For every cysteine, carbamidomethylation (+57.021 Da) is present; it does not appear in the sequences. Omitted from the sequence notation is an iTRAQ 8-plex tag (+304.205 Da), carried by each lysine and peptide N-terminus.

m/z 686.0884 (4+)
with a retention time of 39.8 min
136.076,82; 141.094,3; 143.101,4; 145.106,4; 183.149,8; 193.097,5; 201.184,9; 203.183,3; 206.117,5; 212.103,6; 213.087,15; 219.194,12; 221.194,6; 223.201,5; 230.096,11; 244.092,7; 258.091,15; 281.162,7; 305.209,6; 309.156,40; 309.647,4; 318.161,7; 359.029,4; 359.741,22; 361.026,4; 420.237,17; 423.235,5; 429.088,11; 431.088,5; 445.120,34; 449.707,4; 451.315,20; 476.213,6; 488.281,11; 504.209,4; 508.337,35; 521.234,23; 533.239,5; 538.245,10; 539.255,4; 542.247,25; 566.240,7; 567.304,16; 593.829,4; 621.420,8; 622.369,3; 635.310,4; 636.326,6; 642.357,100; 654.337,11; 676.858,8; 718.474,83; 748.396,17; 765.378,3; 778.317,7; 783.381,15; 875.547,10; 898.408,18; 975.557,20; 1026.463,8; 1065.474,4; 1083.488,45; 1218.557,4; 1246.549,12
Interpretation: DFSEDQGYPDPPNPCPLGK
Reliability: 99%
PTMs: only the fixed ones; Calculated monoisotopic mass: 2740.3264 Da; Precursor mass error: -0.7 ppm; Cleavages seen: 15 of 18; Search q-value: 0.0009; Source protein: Neuroendocrine protein 7B2 (Scg5, P27682); Protein positions: 104-122; Observed mass: 2740.324 Da; Residues whose order the peaks leave open: P9-D10, P12-N13, P14-C15
Peaks accounted for:
* 136.076 = imm. Y
* 212.103 = PN internal
* 213.087 = PD internal
* 230.096 = PC-CO internal
* 244.092 = DQ internal
* 258.091 = PC internal
* 305.209 = whole tag
* 309.156 = PPN internal
* 359.741 = y4^2
* 420.237 = b1
* 451.315 = y1
* 488.281 = y6^2
* 508.337 = y2
* 521.234 = PDPPN internal
* 566.240 = PPNPC internal
* 567.304 = b2
* 593.829 = y8^2
* 621.420 = y3
* 636.326 = b3-H2O
* 642.357 = y9^2
* 654.337 = b3
* 718.474 = y4
* 748.396 = y11^2
* 783.381 = b4
* 898.408 = b5
* 975.557 = y6
* 1026.463 = b6
* 1065.474 = b7-H2O
* 1083.488 = b7
* 1218.557 = a8
* 1246.549 = b8

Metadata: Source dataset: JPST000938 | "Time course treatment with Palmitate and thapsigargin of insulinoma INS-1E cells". Sample source (organism): Rattus rattus. Digestion protease: trypsin. MS/MS on LTQ Orbitrap Velos, fragmentation by HCD.